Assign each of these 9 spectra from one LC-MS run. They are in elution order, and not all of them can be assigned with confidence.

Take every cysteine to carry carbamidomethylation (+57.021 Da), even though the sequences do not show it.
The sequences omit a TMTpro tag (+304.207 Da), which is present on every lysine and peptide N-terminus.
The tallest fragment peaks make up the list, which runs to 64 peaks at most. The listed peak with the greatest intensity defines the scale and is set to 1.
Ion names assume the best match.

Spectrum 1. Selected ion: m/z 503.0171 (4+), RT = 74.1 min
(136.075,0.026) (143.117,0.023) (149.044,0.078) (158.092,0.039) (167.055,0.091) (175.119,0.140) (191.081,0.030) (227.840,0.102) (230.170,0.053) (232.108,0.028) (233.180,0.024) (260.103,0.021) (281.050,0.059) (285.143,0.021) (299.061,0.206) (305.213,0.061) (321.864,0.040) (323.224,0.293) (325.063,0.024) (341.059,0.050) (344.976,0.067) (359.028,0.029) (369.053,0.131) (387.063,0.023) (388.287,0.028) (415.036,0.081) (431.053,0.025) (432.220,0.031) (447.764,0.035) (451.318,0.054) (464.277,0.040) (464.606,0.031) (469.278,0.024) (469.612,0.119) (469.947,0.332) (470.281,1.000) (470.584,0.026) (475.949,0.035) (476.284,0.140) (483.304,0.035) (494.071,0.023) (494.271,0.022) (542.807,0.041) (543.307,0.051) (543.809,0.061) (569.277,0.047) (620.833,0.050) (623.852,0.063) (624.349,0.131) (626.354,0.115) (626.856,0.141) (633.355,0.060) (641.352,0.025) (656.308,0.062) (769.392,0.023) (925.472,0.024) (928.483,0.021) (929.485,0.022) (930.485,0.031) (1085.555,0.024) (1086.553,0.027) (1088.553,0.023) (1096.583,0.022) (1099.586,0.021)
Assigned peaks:
175.119 y1
656.308 y5
305.213 intact tag
620.833 b6++
569.277 y4
158.092 y1-NH3
483.304 b4++
432.220 y3
769.392 y6
285.143 y4++
Putative peptide: KGGNCDLSHQER (confidence 90%)
Theoretical neutral mass: 2008.0406 Da
Precursor error: -0.6 ppm
Bond coverage: 6 of 11
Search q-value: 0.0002
Species: Homo sapiens
Neutral mass: 2008.039 Da

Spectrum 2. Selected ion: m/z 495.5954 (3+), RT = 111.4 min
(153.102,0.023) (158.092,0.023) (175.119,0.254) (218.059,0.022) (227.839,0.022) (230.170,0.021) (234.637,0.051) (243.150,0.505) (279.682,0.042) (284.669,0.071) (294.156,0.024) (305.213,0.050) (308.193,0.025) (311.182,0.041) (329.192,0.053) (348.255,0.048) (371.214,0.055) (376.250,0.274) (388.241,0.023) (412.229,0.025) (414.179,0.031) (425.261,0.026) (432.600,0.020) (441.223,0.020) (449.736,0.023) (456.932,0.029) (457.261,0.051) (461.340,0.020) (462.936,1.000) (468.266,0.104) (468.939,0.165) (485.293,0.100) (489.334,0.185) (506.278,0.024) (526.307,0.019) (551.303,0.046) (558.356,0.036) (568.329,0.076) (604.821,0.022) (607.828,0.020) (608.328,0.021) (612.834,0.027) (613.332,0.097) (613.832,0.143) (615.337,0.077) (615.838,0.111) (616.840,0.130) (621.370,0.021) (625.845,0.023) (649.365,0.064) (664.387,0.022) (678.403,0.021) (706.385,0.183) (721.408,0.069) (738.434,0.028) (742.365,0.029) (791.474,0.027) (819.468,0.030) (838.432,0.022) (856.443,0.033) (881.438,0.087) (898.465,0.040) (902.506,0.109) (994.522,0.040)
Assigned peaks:
462.936 p-H3PO4+++
243.150 y4++
376.250 b1
175.119 y1
489.334 b2
706.385 b4
902.506 b6-H3PO4
468.266 y4-NH3
485.293 y4
568.329 y5-H3PO4
284.669 y5-H3PO4++
649.365 b3
371.214 y3-NH3
234.637 y4-NH3++
305.213 intact tag
348.255 a1
311.182 internal PGR
898.465 y8-H3PO4
819.468 b5
738.434 y7-H3PO4
791.474 a5
506.278 y9-H3PO4++
449.736 y8-H3PO4++
158.092 y1-NH3
388.241 y3
218.059 internal CG
621.370 a3
461.340 a2
Putative peptide: AICGLT(ph)PGRR (confidence 99%)
Theoretical neutral mass: 1483.7655 Da
Precursor error: -0.8 ppm
Bond coverage: 8 of 9
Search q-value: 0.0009
Species: Homo sapiens
Neutral mass: 1483.764 Da

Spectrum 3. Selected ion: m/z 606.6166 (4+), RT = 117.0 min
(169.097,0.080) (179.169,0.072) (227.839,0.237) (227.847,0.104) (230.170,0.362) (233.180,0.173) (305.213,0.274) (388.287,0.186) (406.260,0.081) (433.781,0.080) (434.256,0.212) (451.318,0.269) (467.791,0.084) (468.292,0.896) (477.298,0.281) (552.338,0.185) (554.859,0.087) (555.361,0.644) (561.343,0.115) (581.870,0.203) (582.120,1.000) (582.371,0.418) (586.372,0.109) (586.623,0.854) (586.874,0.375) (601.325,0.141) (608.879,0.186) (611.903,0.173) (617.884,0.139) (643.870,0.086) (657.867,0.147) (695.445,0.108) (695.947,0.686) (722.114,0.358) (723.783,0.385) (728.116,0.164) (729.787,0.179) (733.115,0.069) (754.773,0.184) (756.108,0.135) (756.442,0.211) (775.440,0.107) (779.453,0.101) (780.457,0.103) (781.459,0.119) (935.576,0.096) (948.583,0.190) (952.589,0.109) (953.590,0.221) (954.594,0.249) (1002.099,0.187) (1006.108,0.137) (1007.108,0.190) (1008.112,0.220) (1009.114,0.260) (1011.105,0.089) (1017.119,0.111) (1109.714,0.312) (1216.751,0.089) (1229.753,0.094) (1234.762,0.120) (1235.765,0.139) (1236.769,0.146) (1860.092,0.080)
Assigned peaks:
582.120 p-H3PO4++++
468.292 b3-H3PO4++
695.947 y7++
555.361 y4++
582.371 p-H3PO4++++ 13C
1109.714 y4
305.213 intact tag
451.318 y1
434.256 b1
608.879 b6-H3PO4++
552.338 b5-H3PO4++
611.903 y5++
657.867 b6++
601.325 b5++
779.453 y8++
935.576 b3-H3PO4
1216.751 b6-H3PO4
406.260 a1
433.781 b2++
Putative peptide: EKS(ph)PALPEKK (confidence 99%)
Theoretical neutral mass: 2422.4343 Da
Precursor error: +1.2 ppm
Bond coverage: 6 of 9
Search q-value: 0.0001
Species: Homo sapiens
Neutral mass: 2422.437 Da

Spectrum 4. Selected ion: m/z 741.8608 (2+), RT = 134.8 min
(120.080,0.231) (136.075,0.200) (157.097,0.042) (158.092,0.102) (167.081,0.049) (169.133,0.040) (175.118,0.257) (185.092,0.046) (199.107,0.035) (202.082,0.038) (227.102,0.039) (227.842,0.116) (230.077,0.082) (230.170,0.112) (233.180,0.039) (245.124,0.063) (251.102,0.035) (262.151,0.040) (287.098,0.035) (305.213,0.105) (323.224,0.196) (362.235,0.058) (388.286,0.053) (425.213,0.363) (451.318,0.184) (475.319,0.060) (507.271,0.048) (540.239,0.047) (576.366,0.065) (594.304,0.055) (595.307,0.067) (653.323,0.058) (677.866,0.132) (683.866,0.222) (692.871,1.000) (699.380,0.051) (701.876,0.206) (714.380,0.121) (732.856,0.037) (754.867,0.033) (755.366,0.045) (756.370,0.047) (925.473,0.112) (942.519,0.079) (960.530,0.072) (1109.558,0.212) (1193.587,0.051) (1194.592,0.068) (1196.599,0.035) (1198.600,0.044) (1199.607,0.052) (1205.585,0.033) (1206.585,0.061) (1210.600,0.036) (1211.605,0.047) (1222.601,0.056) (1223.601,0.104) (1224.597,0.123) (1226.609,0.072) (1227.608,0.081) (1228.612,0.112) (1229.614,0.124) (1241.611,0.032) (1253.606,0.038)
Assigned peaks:
692.871 p-H3PO4++
425.213 y3
175.118 y1
136.075 Y immonium
925.473 b6-H2O
305.213 intact tag
158.092 y1-NH3
960.530 b7-H3PO4
576.366 b3
245.124 y2-NH3
475.319 b2
362.235 b1
653.323 y5
540.239 y4
262.151 y2
732.856 p-H2O++
Putative peptide: GLTS(ph)SIDYSR (confidence 70%); or GLTSS(ph)IDYSR (confidence 25%)
Species: Homo sapiens
Neutral mass: 1481.707 Da

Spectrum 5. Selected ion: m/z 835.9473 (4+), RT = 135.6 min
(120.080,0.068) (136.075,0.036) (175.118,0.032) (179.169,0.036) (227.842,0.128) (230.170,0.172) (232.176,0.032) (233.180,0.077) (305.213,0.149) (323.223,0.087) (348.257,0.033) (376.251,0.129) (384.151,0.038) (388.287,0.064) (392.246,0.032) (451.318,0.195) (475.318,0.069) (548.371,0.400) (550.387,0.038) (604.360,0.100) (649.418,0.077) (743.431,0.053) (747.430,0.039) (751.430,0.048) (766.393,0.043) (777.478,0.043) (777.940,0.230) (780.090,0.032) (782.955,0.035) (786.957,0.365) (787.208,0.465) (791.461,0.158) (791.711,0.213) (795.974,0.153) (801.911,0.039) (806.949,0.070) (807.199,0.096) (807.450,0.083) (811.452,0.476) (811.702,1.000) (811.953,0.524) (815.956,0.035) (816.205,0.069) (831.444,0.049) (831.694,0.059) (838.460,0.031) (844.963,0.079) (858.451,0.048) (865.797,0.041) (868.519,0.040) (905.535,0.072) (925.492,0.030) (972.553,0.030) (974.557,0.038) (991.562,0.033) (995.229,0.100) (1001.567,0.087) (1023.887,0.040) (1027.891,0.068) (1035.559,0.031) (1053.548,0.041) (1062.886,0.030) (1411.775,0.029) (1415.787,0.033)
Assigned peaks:
811.702 p-H3PO4++++ 13C
811.953 p-H3PO4++++ 13C2
811.452 p-H3PO4++++
548.371 y2
777.940 b10-H3PO4++
451.318 y1
795.974 y10-H3PO4++
305.213 intact tag
376.251 b1
604.360 b3
844.963 y10++
649.418 y3
905.535 y6
475.318 b2
120.080 F immonium
831.694 p-NH3++++
743.431 b9++
831.444 p-H2O++++
751.430 b4
777.478 y4
1053.548 b8
974.557 y7-H3PO4
348.257 a1
838.460 b5
925.492 b6
Putative peptide: AVEFSSGAKS(ph)PSKS(ph)GAQTPK (confidence 70%); or AVEFSSGAKS(ph)PS(ph)KSGAQTPK (confidence 25%)
Species: Homo sapiens
Neutral mass: 3339.760 Da

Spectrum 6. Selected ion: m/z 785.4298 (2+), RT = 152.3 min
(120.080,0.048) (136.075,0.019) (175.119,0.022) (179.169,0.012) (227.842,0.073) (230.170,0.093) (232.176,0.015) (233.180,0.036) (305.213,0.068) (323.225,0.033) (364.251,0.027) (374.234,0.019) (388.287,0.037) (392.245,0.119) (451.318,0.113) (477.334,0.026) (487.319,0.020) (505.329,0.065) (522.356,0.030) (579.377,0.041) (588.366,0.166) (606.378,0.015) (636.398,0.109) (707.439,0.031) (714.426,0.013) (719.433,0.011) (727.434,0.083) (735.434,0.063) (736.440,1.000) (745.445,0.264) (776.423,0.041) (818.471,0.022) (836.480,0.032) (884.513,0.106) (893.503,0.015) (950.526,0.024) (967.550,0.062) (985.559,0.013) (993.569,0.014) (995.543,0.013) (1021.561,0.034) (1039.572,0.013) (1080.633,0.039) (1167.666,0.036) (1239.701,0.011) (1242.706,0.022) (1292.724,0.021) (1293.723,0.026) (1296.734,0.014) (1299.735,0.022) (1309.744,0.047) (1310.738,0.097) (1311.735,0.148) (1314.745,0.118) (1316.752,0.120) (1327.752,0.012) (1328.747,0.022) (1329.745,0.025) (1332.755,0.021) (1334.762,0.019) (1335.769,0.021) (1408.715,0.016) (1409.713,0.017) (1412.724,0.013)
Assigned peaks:
736.440 p-H3PO4++
588.366 b3-H3PO4
392.245 b1
451.318 y1
636.398 y4
884.513 y6
305.213 intact tag
505.329 b2
735.434 b4-H3PO4
967.550 y7-H3PO4
120.080 F immonium
579.377 y3
776.423 p-H2O++
1080.633 y8-H3PO4
1021.561 b8-H3PO4
836.480 b5-H3PO4
522.356 y2
364.251 a1
477.334 a2
950.526 b7-H3PO4
487.319 b2-H2O
893.503 b6-H3PO4
719.433 y5-H2O
Putative peptide: SLT(ph)FTGGAK (confidence 90%); or SLTFT(ph)GGAK (confidence 5%)
Theoretical neutral mass: 1568.8461 Da
Precursor error: -0.6 ppm
Bond coverage: 7 of 8
Species: Homo sapiens
Neutral mass: 1568.845 Da

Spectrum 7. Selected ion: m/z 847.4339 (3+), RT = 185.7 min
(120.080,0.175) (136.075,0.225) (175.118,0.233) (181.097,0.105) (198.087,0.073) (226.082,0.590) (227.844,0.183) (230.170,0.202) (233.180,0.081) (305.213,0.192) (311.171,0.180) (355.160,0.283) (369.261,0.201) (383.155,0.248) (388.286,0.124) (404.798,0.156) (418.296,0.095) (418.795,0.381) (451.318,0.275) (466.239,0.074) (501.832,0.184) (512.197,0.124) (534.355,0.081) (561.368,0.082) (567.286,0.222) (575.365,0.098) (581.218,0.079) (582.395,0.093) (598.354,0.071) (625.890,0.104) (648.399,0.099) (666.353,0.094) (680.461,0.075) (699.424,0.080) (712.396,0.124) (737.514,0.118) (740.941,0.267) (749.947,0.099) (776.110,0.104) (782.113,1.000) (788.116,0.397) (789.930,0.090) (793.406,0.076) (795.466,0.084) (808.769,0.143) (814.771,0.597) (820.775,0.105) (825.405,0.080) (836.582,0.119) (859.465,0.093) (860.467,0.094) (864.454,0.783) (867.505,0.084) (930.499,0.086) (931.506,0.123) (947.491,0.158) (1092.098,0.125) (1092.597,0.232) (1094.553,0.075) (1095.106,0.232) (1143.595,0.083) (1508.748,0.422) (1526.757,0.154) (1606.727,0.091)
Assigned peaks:
864.454 y7
814.771 p-H3PO4+++
418.795 b2++
175.118 y1
136.075 Y immonium
567.286 y4
369.261 b1++
305.213 intact tag
501.832 b4-H3PO4++
120.080 F immonium
947.491 y8-H3PO4
836.582 b2
737.514 b1
625.890 b6-H3PO4++
575.365 b5-H3PO4++
666.353 y5
1606.727 y13-H3PO4
789.930 b8-H3PO4++
699.424 b7-H3PO4++
1094.553 y9-H3PO4
466.239 y3
Putative peptide: KVPS(ph)FTFT(ph)PTVTYQR (confidence 99%)
Theoretical neutral mass: 2539.2774 Da
Precursor error: +1.0 ppm
Bond coverage: 7 of 14
Species: Homo sapiens
Neutral mass: 2539.280 Da

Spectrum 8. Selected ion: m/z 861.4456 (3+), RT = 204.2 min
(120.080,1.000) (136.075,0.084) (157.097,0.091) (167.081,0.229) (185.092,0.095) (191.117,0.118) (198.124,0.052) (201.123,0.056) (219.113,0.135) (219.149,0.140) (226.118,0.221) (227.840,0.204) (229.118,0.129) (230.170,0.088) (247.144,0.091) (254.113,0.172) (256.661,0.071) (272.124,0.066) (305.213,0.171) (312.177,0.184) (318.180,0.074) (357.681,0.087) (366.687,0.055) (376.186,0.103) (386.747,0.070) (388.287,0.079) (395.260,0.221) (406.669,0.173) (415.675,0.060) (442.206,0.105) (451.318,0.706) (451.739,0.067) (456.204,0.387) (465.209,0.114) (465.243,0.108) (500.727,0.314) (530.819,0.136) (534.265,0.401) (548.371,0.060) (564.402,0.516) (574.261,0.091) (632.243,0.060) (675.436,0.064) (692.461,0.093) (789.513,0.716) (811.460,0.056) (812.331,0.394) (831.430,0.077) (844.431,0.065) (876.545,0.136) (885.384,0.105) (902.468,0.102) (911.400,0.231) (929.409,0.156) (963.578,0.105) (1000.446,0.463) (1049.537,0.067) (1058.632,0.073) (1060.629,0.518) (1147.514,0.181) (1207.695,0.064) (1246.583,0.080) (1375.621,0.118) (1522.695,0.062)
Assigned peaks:
120.080 F immonium
789.513 y4
451.318 y1
1060.629 y7
564.402 y2
1000.446 b6
534.265 b2-H3PO4
812.331 b4-H2O
911.400 b5-H2O
167.081 internal PS-H2O
226.118 internal PQ
395.260 y4++
1147.514 b7
254.113 internal PSS-H2O
305.213 intact tag
929.409 b5
219.149 internal FV-CO
876.545 y5
530.819 y7++
219.113 internal AF
229.118 internal VE
191.117 internal AF-CO
1375.621 b9
465.243 b1
963.578 y6
376.186 internal FVE
902.468 b6-H3PO4
185.092 internal PS
692.461 y3
157.097 internal PS-CO
247.144 internal FV
1246.583 b8
831.430 b5-H3PO4
318.180 internal VAF
386.747 y4-NH3++
1049.537 b7-H3PO4
272.124 internal PSS
1207.695 y8
675.436 y3-NH3
1522.695 b10
632.243 b2
201.123 internal TV
198.124 internal PQ-CO
Putative peptide: CS(ph)PTVAFVEFPSSPQLK (confidence 99%)
Theoretical neutral mass: 2581.3149 Da
Precursor error: +0.0 ppm
Bond coverage: 14 of 16
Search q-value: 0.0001
Species: Homo sapiens
Neutral mass: 2581.315 Da

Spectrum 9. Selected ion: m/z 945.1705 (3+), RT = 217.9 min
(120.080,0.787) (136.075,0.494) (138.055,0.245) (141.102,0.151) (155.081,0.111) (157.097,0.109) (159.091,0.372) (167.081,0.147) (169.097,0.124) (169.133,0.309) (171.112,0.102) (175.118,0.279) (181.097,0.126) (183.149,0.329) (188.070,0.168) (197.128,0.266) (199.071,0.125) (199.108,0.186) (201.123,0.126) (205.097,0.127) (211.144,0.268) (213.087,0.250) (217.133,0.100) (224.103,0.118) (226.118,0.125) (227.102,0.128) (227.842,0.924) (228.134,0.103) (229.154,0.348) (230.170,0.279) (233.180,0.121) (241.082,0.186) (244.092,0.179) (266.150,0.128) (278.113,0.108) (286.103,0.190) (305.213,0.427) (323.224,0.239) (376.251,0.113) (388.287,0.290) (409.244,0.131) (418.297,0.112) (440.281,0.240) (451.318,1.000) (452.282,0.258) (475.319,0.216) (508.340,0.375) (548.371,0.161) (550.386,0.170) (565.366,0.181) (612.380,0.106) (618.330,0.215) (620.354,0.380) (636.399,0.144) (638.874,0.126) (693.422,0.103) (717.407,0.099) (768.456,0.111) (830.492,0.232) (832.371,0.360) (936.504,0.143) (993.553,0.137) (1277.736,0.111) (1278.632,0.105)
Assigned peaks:
451.318 y1
120.080 F immonium
136.075 Y immonium
305.213 intact tag
620.354 b3
508.340 y2
830.492 b5
636.399 y3
993.553 b6
717.407 b4
Putative peptide: SLDPLYNQVLLFPES(ph)PQGK (confidence 90%)
Theoretical neutral mass: 2832.4960 Da
Precursor error: -2.2 ppm
Bond coverage: 7 of 18
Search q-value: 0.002
Species: Homo sapiens
Neutral mass: 2832.490 Da

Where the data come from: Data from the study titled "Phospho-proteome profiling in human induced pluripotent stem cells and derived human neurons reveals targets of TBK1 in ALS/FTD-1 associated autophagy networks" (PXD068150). organism=Homo sapiens. Experimental condition: method: TMTpro 18-plex, Orbitrap HCD MS2. For digestion, trypsin was used. The experiment used HCD for fragmentation.